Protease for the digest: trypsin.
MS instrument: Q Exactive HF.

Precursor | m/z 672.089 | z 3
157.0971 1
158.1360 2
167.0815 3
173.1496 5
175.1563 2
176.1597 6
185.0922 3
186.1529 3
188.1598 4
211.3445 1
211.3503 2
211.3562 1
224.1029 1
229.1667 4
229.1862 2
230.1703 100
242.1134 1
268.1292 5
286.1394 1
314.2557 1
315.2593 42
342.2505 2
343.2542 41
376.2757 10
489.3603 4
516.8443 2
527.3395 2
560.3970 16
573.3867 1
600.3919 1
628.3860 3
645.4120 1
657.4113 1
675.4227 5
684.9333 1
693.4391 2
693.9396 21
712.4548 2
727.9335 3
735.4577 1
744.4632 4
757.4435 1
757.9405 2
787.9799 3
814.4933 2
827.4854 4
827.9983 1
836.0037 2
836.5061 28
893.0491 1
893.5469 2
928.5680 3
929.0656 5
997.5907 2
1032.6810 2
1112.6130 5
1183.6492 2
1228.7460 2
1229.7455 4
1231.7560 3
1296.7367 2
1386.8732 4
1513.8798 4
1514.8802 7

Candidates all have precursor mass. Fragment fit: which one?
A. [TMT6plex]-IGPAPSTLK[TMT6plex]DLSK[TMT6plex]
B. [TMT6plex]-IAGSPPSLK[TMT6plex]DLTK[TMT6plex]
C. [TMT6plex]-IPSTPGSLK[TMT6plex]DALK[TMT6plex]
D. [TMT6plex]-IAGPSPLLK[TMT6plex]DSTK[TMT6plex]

Answer: C

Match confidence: 0.99
Fragment assignments: 157.10 = int PS-CO; 167.08 = int PS-H2O; 185.09 = int PS; 224.10 = int PGS-H2O; 230.17 = whole tag; 242.11 = int PGS; 268.13 = int PST-H2O; 286.14 = int PST; 315.26 = a1+; 343.25 = b1+; 376.28 = y1+; 489.36 = y2+; 516.84 = y5++; 527.34 = b3+; 560.40 = y3+; 573.39 = y6++; 600.39 = a4+; 628.39 = b4+; 645.41 = y8++; 657.41 = y4-H2O+; 675.42 = y4+; 684.93 = y9-H2O++; 693.94 = y9++; 712.45 = int PGSLK[TMT6plex]; 727.93 = b10++; 735.46 = y10-H2O++; 744.46 = y10++; 787.98 = y11++; 827.49 = int PGSLK[TMT6plex]D; 828.00 = y12-NH3++; 836.51 = y12++; 1032.68 = y5+; 1386.87 = y9+